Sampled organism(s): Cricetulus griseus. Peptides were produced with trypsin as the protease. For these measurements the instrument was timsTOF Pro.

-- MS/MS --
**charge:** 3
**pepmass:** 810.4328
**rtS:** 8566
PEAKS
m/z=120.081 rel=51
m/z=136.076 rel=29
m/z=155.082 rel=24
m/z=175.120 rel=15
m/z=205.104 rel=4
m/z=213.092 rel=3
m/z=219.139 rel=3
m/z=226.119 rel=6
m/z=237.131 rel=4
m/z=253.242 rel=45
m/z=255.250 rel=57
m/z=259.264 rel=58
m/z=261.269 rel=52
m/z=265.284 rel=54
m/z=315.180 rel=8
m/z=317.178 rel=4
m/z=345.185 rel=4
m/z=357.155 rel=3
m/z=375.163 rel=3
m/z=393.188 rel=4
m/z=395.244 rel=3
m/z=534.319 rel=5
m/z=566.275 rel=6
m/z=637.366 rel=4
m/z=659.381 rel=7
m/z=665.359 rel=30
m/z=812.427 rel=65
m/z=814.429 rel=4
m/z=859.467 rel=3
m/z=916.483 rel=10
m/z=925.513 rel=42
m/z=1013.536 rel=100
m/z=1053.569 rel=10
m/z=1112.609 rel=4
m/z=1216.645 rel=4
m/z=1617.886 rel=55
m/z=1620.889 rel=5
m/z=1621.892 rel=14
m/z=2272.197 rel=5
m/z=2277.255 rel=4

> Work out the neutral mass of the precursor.
A neutral mass of 2428.277 Da follows from (m/z − 1.00728) × 3.

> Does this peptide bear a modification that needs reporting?
Yes, list a TMTpro tag on the N-terminus.

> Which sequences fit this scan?
[TMTpro]-ATGMFLQYTVPGAEAATQLR, 0.99

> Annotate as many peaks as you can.
  1013.536 y10
  812.427 b5
  120.081 immonium F
  925.513 b6
  665.359 b4
  136.076 immonium Y
  155.082 int PG
  175.120 y1
  916.483 y9
  1053.569 b7
  659.381 y6
  226.119 int PGA
  534.319 b3
  637.366 a4
  1216.645 b8
  1112.609 y11
  859.467 y8

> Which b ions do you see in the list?
b3, b4, b5, b6, b7 and b8.